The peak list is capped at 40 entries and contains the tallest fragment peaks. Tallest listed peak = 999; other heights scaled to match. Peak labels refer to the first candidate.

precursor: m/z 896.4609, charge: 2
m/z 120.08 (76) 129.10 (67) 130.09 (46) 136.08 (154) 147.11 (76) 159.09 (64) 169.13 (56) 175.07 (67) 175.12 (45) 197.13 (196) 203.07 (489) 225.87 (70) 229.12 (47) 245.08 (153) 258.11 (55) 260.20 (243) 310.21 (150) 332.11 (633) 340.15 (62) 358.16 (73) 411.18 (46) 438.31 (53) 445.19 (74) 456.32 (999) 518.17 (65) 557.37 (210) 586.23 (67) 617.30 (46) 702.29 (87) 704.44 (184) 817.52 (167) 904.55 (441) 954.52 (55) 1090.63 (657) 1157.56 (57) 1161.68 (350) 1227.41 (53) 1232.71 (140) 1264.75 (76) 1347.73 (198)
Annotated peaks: 147.11 y1 +K | 260.20 y2 +L | 456.32 y4 +PV | 557.37 y5 +T | 704.44 y6 +F | 817.52 y7 +L | 904.55 y8 +S | 1090.63 y9 +W | 1161.68 y10 +A | 1232.71 y11 +A | 1347.73 y12 +D | 203.07 b2 +SD | 332.11 b3 +E | 445.19 b4 +L | 702.29 b7 +DAA | 129.10 y1-H2O | 130.09 y1-NH3 | 438.31 y4-H2O | 175.07 a2 | 169.13 internal PV-CO | 197.13 internal PV | 229.12 internal LD | 245.08 internal DE | 258.11 internal DAA | 310.21 internal PVL | 340.15 internal DEL-H2O | 358.16 internal DEL | 120.08 Imm-F | 159.09 Imm-W
Proposed peptide: SDELDAAWSLFTPVLK
Match confidence: 99%
Not ruled out: none
Modifications: none
Calculated monoisotopic mass: 1790.9091 Da
Matched intensity: 89%
Bonds covered: 13 of 15
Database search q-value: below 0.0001
Protein: Glucose-6-phosphate 1-dehydrogenase (LOC101253589, A0A3Q7HAH2)
Location: 531-546
Residues whose order the peaks leave open: S1-D2, P13-V14

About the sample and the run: Sample from Solanum lycopersicum. Sample details: strain: Micro-Tom; material: stamens from 10 mm floral buds. Enzymatic digestion was performed using trypsin. Analysis was carried out on Q Exactive.